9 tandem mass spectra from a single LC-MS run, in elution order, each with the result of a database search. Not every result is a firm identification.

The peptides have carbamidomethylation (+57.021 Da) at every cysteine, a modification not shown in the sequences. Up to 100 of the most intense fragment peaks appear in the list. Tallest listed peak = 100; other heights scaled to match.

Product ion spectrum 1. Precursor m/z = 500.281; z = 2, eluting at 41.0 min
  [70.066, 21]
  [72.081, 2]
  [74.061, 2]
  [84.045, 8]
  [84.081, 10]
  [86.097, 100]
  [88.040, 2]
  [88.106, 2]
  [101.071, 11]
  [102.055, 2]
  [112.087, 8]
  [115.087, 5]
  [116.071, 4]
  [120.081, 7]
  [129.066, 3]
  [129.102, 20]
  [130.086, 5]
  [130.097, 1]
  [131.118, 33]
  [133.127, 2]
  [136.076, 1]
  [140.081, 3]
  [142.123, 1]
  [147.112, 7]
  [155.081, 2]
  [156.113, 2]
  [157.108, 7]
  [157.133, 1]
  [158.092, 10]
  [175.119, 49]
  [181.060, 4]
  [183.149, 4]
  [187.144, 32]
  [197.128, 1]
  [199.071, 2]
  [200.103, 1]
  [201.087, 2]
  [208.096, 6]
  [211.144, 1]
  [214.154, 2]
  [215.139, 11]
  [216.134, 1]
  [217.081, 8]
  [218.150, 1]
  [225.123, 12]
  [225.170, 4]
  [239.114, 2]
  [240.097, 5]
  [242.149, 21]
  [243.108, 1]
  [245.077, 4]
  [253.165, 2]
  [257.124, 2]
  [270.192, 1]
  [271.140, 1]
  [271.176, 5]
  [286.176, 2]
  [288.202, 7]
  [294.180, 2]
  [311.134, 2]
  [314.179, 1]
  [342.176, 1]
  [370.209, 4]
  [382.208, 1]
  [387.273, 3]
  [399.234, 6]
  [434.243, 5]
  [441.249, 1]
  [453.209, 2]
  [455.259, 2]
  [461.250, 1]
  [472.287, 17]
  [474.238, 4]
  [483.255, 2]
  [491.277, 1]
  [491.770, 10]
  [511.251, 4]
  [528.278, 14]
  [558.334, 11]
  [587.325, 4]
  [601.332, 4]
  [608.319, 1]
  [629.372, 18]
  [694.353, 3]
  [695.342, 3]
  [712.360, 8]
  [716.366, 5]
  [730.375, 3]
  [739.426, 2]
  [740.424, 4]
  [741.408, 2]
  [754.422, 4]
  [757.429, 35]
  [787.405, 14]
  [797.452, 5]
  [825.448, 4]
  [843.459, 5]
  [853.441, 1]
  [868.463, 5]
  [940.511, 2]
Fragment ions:
ion	m/z
y1	175.12
y2	288.20
y4	472.29
y5	601.33
y6	730.38
y7	843.46
b2	270.19
b3	399.23
b4	528.28
b6	712.36
b7	825.45
y1-H2O	157.11
y1-NH3	158.09
y2-NH3	271.18
y4-NH3	455.26
b2-NH3	253.17
b3-NH3	382.21
b4-NH3	511.25
b6-H2O	694.35
b6-NH3	695.34
a7	797.45
parent-H2O^2+	491.28
parent-NH3^2+	491.77
Imm-P	70.07
Imm-E-H2O	84.05
Imm-L/I	86.10
Imm-E	102.06
Imm-R-NH3	112.09
Proposed peptides:
- RLEEPSLR | 90%
Molecular formula: C42H74N14O14 | Cleavages seen: 6 of 7

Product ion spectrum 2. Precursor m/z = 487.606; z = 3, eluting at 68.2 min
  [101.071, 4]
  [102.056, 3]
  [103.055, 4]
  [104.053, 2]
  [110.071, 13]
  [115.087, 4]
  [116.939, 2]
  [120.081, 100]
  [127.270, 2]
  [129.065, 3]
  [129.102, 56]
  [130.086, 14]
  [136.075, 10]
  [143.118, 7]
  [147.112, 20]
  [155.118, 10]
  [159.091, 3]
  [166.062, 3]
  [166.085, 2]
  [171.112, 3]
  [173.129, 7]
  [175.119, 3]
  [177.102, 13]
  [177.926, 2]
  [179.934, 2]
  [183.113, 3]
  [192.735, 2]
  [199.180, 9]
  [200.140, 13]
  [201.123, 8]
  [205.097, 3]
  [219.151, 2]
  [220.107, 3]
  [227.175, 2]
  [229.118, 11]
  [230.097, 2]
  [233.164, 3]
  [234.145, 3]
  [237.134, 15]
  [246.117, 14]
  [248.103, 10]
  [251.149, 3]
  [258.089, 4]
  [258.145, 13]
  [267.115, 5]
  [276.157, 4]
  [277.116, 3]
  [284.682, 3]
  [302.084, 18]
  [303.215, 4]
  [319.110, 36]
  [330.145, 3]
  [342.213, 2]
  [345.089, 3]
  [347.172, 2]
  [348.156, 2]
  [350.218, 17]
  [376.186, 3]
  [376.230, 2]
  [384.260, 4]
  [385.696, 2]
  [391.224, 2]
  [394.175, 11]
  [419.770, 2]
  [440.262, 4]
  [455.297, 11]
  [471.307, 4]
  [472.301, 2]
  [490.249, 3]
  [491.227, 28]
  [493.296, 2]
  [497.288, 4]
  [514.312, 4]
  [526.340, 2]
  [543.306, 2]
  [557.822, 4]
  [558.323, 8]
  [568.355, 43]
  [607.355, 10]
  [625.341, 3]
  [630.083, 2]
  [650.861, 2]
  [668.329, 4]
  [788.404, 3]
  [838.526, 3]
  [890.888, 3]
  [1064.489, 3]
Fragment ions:
ion	m/z
y1	147.11
y2	303.22
y4	471.31
y5	568.36
y5^2+	284.68
y8	838.53
y8^2+	419.77
y9^2+	493.30
y10^2+	557.82
y11^2+	607.36
b2	248.10
b3	347.17
y1-H2O	129.10
y1-NH3	130.09
b2-H2O	230.10
a2	220.11
internal-EFA-H2O	330.15
internal-EFA	348.16
internal-FVE	376.19
Imm-E	102.06
Imm-F	120.08
Proposed peptides:
- (+43.01)-GFVEFAAKPPARK | 99%
Molecular formula: C68H105N19O17 | Cleavages seen: 8 of 12

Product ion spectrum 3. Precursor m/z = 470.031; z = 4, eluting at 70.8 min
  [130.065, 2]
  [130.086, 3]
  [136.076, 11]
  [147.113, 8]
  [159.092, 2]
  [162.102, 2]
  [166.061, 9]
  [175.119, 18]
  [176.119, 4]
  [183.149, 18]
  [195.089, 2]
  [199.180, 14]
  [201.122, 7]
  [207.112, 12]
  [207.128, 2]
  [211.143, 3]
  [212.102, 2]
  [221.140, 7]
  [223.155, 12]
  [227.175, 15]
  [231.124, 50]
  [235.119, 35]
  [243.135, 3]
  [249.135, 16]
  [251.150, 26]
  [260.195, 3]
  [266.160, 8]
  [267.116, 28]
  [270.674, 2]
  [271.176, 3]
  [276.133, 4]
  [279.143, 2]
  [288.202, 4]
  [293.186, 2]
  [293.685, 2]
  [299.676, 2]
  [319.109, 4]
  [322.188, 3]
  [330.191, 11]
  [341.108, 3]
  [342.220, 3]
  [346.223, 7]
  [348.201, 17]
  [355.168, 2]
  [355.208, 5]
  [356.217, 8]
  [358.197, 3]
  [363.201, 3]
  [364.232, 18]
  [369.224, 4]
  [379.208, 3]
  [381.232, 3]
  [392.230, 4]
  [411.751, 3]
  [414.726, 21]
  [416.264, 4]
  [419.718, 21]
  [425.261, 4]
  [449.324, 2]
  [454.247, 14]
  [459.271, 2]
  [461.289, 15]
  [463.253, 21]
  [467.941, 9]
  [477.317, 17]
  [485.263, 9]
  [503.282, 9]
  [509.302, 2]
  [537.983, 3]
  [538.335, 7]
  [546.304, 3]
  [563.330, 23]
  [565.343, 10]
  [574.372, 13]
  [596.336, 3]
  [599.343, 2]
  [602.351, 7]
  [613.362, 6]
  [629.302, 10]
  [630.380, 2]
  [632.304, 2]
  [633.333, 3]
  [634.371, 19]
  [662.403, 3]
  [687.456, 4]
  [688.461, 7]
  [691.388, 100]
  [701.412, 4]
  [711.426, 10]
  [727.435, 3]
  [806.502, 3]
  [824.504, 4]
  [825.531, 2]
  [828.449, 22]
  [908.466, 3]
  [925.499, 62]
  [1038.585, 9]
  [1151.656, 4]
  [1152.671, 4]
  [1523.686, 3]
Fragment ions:
ion	m/z
y1	175.12
y2	288.20
y3	416.26
y4	563.33
y5	634.37
y6	691.39
y7	828.45
y7^2+	414.73
y8	925.50
y8^2+	463.25
y9	1038.59
y10	1151.66
y12^2+	701.41
y12^3+	467.94
y14^3+	537.98
b2	266.16
b5	613.36
y2-NH3	271.18
y4-NH3	546.30
y8-NH3	908.47
b2-NH3	249.14
b4-NH3	459.27
b5-NH3	596.34
b6-NH3^2+	355.21
b7-NH3^2+	411.75
internal-GAF	276.13
internal-HPL	348.20
internal-LHL	364.23
internal-PLHL	461.29
internal-LHLL	477.32
internal-HPLH	485.26
internal-PLHLL	574.37
internal-PLHLLI	687.46
Proposed peptides:
- KHPLHLLIPHGAFQIR | 99%
Molecular formula: C89H141N27O18 | Cleavages seen: 13 of 15

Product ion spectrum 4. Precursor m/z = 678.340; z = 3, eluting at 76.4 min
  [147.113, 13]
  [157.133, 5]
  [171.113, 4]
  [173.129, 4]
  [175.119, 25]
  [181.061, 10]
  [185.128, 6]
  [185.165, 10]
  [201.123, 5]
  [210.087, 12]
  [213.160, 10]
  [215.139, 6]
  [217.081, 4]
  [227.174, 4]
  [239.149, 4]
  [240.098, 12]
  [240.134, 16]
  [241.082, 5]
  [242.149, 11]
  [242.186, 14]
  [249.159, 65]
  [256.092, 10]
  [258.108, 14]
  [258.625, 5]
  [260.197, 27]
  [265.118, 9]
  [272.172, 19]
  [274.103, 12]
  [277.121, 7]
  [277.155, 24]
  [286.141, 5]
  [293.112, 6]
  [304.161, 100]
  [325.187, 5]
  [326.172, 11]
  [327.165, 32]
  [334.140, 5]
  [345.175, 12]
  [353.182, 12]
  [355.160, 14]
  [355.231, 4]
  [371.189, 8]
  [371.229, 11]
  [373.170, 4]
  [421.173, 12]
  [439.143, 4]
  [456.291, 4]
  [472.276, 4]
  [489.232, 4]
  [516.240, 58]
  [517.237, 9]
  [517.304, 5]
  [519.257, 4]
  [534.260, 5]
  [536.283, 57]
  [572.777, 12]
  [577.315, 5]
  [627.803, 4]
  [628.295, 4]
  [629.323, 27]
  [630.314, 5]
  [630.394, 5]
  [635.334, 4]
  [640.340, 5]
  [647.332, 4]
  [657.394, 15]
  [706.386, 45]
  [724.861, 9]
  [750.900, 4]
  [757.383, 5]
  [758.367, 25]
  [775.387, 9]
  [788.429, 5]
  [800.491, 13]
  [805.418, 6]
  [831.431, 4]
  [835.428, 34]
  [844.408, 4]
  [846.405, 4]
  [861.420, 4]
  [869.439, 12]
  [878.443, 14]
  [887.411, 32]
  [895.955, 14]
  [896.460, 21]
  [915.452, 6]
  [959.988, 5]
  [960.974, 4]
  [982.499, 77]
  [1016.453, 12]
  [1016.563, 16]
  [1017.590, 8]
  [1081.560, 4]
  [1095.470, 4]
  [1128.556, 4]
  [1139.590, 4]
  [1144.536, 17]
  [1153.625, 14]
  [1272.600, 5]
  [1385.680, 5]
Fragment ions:
ion	m/z
y1	175.12
y2	304.16
y4	516.24
y4^2+	258.63
y5	629.32
y6	758.37
y7	887.41
y8	1016.45
y9	1144.54
y9^2+	572.78
y10	1272.60
y11	1385.68
y14^2+	878.44
y15^2+	959.99
b2	277.16
b4	534.26
b5	647.33
b8	1016.56
y10-H2O^2+	627.80
y10-NH3^2+	628.30
y13-NH3^2+	805.42
y14-H2O^2+	869.44
b4-NH3	517.24
b5-NH3	630.31
a2	249.16
internal-LPD	326.17
internal-EQL-H2O	353.18
internal-QLL	355.23
internal-EQL	371.19
internal-YEQ	421.17
Proposed peptides:
- LYEQLLQKEEELPDER picked at isotope +1 | 90%
Molecular formula: C89H142N22O32 | Cleavages seen: 13 of 15

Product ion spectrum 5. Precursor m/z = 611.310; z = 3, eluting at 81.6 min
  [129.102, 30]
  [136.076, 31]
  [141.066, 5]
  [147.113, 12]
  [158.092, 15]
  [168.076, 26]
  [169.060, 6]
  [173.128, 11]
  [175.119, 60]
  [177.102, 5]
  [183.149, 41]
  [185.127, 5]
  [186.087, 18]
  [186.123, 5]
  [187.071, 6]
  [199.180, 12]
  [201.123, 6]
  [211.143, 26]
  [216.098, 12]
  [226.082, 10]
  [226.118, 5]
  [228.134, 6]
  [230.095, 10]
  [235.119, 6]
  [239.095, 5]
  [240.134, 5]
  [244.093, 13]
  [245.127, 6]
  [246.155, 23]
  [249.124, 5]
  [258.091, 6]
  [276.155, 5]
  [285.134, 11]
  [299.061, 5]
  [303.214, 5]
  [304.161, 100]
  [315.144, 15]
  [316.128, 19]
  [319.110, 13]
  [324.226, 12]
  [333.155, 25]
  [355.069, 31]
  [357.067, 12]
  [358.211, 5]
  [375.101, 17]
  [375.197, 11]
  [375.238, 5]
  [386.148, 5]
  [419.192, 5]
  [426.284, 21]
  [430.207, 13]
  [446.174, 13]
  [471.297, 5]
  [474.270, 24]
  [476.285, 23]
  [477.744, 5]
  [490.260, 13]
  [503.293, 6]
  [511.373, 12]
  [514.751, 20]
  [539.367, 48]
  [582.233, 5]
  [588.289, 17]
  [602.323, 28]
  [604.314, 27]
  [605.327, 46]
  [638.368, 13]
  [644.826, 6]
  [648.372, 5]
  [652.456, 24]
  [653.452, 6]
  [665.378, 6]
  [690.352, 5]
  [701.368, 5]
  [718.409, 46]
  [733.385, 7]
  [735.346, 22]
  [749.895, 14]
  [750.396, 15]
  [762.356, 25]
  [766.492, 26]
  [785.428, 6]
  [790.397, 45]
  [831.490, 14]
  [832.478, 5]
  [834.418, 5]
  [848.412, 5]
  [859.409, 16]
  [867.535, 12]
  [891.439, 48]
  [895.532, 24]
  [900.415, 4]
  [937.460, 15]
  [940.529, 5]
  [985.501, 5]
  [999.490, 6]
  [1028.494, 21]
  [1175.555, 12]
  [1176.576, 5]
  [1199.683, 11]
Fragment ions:
ion	m/z
y1	175.12
y2	304.16
y3	419.19
y6	735.35
y7	834.42
y8	891.44
y9	1028.49
y9^2+	514.75
y10	1175.56
y10^2+	588.29
y11^2+	644.83
y12^2+	701.37
y13^2+	749.90
b2	186.09
b3	333.16
b4	430.21
b2-H2O	168.08
b2-NH3	169.06
b3-H2O	315.14
b3-NH3	316.13
b6-H2O	638.37
b7-H2O	785.43
b9-H2O^2+	490.26
a2	158.09
internal-PII	324.23
internal-FPI	358.21
internal-FPII	471.30
internal-PIIFHG	665.38
y13^2+ iso1	750.40
Proposed peptides:
- QGFPIIFHGVMGKDER picked at isotope +1 | 90%
Molecular formula: C83H127N23O22S | Cleavages seen: 12 of 15

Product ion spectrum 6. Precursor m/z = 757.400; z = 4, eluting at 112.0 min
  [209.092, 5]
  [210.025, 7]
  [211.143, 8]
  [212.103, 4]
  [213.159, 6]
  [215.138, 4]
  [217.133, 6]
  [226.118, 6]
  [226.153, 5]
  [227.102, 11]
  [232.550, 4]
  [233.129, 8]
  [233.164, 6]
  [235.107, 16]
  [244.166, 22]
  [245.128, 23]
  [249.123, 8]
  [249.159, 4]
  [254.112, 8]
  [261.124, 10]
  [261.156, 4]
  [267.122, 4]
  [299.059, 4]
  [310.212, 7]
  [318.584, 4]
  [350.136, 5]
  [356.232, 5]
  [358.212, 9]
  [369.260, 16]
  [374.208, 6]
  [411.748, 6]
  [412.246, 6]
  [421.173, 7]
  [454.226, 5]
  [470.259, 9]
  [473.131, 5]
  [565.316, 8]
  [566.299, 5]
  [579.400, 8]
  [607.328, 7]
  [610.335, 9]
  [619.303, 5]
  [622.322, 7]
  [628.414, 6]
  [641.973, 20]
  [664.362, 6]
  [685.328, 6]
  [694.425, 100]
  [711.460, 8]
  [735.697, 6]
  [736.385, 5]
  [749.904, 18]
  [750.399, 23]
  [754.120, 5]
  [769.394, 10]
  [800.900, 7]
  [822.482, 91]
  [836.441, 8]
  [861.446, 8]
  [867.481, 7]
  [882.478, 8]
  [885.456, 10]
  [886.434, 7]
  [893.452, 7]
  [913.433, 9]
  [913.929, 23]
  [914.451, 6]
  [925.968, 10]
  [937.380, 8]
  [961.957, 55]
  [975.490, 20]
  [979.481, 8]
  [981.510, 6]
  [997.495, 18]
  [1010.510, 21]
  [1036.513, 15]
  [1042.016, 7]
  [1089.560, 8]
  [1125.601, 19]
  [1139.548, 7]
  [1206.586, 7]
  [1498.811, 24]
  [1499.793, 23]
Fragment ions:
ion	m/z
y5	622.32
y6	769.39
y7	882.48
y8	997.50
y9	1125.60
y12	1498.81
y12^2+	749.90
y15^2+	893.45
y17^2+	1010.51
y23^3+	886.43
b2	213.16
b3	369.26
b5	579.40
b6	694.43
b7	822.48
b7^2+	411.75
y8-H2O	979.48
b16-H2O^2+	885.46
internal-SFD	350.14
internal-PYI	374.21
internal-SFDA	421.17
b7^2+ iso1	412.25
y12^2+ iso1	750.40
Proposed peptides:
- VIRPLDQPSSFDATPYIKDLFTCTIK picked at isotope +1 | 90%
Molecular formula: C138H217N33O41S | Cleavages seen: 13 of 25

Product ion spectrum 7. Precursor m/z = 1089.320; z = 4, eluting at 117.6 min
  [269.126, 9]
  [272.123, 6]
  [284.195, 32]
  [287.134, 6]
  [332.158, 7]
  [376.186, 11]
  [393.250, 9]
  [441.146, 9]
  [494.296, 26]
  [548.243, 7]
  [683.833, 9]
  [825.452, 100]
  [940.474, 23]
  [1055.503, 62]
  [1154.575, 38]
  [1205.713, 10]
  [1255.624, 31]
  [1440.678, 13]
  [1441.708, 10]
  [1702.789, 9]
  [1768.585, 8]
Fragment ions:
ion	m/z
y3	393.25
y4	494.30
y7	825.45
y8	940.47
y9	1055.50
y10	1154.58
y11	1255.62
y13	1440.68
b3	284.20
y12-NH3^2+	683.83
internal-GQT-H2O	269.13
internal-VGD	272.12
internal-GQT	287.13
internal-PYA	332.16
Proposed peptides:
- AVLFCLSEDKKNIILEEGKEILVGDVGQTVDDPYATFVK picked at isotope +1 | 50%
- AVLFCLSEDKKN(+0.98)IILEEGKEILVGDVGQTVDDPYATFVK | 10%
The extra dalton could be deamidation or an isotope peak.

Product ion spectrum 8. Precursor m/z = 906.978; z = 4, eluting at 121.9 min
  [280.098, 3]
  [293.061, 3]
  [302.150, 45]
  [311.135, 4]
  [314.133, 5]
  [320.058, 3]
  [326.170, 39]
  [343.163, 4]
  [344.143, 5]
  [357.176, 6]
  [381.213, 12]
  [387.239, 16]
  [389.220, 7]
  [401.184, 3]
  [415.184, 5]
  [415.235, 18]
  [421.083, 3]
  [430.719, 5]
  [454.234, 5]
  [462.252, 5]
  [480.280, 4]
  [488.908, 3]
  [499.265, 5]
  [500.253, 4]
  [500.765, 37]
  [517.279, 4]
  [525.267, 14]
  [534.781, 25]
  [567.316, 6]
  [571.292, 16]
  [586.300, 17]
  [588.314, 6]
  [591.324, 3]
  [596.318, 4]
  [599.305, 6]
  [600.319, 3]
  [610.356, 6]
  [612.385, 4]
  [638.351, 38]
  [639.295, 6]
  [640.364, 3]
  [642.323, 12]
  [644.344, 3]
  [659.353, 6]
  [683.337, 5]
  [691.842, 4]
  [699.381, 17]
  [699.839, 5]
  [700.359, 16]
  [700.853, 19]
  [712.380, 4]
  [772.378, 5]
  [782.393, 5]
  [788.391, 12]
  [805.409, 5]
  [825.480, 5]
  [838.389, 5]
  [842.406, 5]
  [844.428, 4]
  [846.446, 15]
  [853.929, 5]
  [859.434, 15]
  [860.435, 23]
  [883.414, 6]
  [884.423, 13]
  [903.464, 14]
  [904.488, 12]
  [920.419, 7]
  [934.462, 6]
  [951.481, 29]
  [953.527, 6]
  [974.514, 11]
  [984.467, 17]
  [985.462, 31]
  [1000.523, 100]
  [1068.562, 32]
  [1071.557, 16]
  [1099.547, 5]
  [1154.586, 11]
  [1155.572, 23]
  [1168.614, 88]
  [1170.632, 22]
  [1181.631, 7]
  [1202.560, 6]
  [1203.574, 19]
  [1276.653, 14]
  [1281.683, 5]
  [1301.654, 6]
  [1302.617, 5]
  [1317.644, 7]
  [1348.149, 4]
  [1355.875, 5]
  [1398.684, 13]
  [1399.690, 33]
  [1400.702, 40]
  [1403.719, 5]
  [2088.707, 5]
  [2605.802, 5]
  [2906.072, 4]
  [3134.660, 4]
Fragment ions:
ion	m/z
y4	586.30
y5	699.38
y6	846.45
y7	903.46
y8	1000.52
y8^2+	500.77
y9	1071.56
y10	1168.61
y11	1281.68
b5	567.32
b6	638.35
b9	951.48
b12	1276.65
b8-NH3	805.41
b9-NH3	934.46
b17-H2O^2+	860.44
a6	610.36
internal-PGF	302.15
internal-PSE	314.13
internal-PVE	326.17
internal-VEQ	357.18
internal-PGFL	415.24
internal-LFYT	525.27
internal-FLFY	571.29
internal-PGGHLH	599.31
internal-PSEPLD	639.30
Proposed peptides:
- LPVEQAPSEPLDPGGHLHLLQDLPAPGFLFYTR | 90%
Molecular formula: C169H254N42O47 | Cleavages seen: 12 of 32

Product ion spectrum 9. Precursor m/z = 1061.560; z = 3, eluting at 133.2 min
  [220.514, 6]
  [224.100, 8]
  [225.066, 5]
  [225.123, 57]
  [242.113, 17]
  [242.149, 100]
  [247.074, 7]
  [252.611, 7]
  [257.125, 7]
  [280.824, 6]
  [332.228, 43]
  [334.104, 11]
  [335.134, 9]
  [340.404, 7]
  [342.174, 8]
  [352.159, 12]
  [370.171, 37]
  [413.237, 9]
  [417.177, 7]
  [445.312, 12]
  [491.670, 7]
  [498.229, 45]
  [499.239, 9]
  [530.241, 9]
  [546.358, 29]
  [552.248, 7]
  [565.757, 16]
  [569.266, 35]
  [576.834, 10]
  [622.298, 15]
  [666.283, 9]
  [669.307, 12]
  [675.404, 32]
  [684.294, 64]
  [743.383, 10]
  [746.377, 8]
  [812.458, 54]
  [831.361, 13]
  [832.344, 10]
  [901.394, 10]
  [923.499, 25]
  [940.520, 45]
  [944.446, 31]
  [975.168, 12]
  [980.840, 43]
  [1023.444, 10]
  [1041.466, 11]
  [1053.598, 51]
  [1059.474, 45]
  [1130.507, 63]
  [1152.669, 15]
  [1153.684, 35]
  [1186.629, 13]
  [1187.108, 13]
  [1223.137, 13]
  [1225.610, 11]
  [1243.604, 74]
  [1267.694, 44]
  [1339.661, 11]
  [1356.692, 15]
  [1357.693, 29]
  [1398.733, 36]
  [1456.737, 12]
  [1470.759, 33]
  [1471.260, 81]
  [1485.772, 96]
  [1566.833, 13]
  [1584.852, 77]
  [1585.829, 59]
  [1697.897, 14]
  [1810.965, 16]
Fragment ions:
ion	m/z
y3	332.23
y4	445.31
y5	546.36
y6	675.40
y7	812.46
y8	940.52
y9	1053.60
y10	1152.67
y10^2+	576.83
y11	1267.69
y12	1398.73
y13	1485.77
y13^2+	743.38
y14	1584.85
y15	1697.90
y21^2+	1186.63
y27^2+	1470.76
y27^3+	980.84
b2	242.15
y8-NH3	923.50
y14-H2O	1566.83
b2-NH3	225.12
internal-PGS	242.11
internal-MD	247.07
internal-QQ	257.13
internal-SMD	334.10
internal-QPGS	370.17
internal-LDAL	413.24
internal-PGSQQ	498.23
internal-PGSQQA	569.27
y27^2+ iso1	1471.26
Proposed peptides:
- IQPGSQQADFLDALIVSMDVIQHETIGKK picked at isotope +1 | 90%
Molecular formula: C140H229N37O45S | Cleavages seen: 15 of 28

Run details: The sample originates from Homo sapiens. Recorded for this sample: material: cultured cells; fraction: HILIC fraction 13. The peptides come from proteins digested with trypsin. For these spectra the fragmentation method was HCD.